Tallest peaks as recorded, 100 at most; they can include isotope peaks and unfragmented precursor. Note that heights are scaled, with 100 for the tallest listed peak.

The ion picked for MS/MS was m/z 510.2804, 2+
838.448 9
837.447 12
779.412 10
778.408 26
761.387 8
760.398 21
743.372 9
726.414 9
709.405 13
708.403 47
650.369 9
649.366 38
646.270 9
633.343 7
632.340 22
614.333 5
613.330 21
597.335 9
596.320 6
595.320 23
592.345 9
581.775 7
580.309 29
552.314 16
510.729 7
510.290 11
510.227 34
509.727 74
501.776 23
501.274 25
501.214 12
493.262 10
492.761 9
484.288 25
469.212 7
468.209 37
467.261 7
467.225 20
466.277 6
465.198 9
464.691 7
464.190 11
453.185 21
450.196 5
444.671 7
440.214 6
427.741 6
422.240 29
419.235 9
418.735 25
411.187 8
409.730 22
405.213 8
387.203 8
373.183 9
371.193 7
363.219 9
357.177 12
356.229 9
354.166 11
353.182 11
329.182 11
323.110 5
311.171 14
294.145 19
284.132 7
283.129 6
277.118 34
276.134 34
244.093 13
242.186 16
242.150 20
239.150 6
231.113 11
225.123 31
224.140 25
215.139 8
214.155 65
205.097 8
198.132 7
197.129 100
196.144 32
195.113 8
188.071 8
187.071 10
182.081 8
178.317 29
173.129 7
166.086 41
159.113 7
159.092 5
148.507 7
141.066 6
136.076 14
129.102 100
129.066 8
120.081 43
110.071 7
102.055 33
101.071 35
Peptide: QLEGGLKQF
Probability: 99%
Alternative assignments: none
Modifications: none
Matched intensity: 53%
Matched peaks:
| m/z | ion |
|---|---|
| 166.086 | y(1) |
| 294.145 | y(2) |
| 422.240 | y(3) |
| 592.345 | y(5) |
| 649.366 | y(6) |
| 778.408 | y(7) |
| 242.150 | b(2) |
| 371.193 | b(3) |
| 726.414 | b(7) |
| 427.741 | b(8)++ |
| 276.134 | y(2)-H2O |
| 277.118 | y(2)-NH3 |
| 405.213 | y(3)-NH3 |
| 632.340 | y(6)-NH3 |
| 760.398 | y(7)-H2O |
| 761.387 | y(7)-NH3 |
| 224.140 | b(2)-H2O |
| 225.123 | b(2)-NH3 |
| 353.182 | b(3)-H2O |
| 354.166 | b(3)-NH3 |
| 411.187 | b(4)-NH3 |
| 467.225 | b(5)-H2O |
| 468.209 | b(5)-NH3 |
| 580.309 | b(6)-H2O |
| 708.403 | b(7)-H2O |
| 837.447 | b(8)-NH3 |
| 418.735 | b(8)-H2O++ |
| 101.071 | a(1) |
| 214.155 | a(2) |
| 501.274 | precursor-H2O++ |
| 187.071 | EG internal |
| 242.186 | LK internal |
| 244.093 | EGG internal |
| 356.229 | GGLK internal |
| 357.177 | LEGG internal |
| 102.055 | imm. E |
| 120.081 | imm. F |
| 419.235 | b(8)-H2O++ M+1 |
| 469.212 | b(5)-NH3 M+1 |
| 501.776 | precursor-H2O++ M+1 |
| 633.343 | y(6)-NH3 M+1 |
| 650.369 | y(6) M+1 |
| 709.405 | b(7)-H2O M+1 |
| 779.412 | y(7) M+1 |
| 838.448 | b(8)-NH3 M+1 |

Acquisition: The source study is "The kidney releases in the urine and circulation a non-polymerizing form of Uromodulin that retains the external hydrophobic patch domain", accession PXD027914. The sample under study is from Homo sapiens. The enzyme used for digestion was chymotrypsin. Ions fragmented via HCD.